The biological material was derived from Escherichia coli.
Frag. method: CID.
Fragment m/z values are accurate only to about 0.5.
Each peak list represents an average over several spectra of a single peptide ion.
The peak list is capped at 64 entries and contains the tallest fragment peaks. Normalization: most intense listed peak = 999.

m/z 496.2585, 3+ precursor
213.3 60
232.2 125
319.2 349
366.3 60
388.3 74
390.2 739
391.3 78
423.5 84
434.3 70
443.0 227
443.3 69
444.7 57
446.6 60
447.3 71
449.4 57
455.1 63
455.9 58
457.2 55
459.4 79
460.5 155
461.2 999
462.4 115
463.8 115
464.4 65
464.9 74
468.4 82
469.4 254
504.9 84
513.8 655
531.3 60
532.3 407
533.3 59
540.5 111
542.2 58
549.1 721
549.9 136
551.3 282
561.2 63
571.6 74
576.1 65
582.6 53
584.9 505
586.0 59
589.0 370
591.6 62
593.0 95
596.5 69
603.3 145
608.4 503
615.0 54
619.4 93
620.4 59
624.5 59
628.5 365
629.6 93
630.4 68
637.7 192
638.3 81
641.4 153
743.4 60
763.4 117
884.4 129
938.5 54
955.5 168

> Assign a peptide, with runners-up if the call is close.
LVNTNVDQAAAASGR
Confidence: 99%

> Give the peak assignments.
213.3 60 b2
232.2 125 y2
319.2 349 y3
366.3 60 y8^2
388.3 74 unknown
390.2 739 y4
391.3 78 y4 iso1
423.5 84 unknown
434.3 70 unknown
443.0 227 b8^2
443.3 69 y5-18
444.7 57 unknown
446.6 60 unknown
447.3 71 unknown
449.4 57 unknown
455.1 63 unknown
455.9 58 unknown
457.2 55 unknown
459.4 79 unknown
460.5 155 unknown
461.2 999 y5
462.4 115 y5 iso1
463.8 115 unknown
464.4 65 unknown
464.9 74 unknown
468.4 82 unknown
469.4 254 b9-18^2
504.9 84 b10-18^2
513.8 655 b10^2
531.3 60 unknown
532.3 407 y6
533.3 59 y6 iso1
540.5 111 b11-18^2
542.2 58 unknown
549.1 721 b11^2
549.9 136 unknown
551.3 282 unknown
561.2 63 unknown
571.6 74 unknown
576.1 65 unknown
582.6 53 unknown
584.9 505 b12^2
586.0 59 unknown
589.0 370 unknown
591.6 62 unknown
593.0 95 unknown
596.5 69 unknown
603.3 145 y7
608.4 503 unknown
615.0 54 unknown
619.4 93 b13-18^2
620.4 59 unknown
624.5 59 unknown
628.5 365 b13^2
629.6 93 unknown
630.4 68 unknown
637.7 192 y13^2
638.3 81 unknown
641.4 153 b6
743.4 60 unknown
763.4 117 unknown
884.4 129 b8
938.5 54 b9-17
955.5 168 b9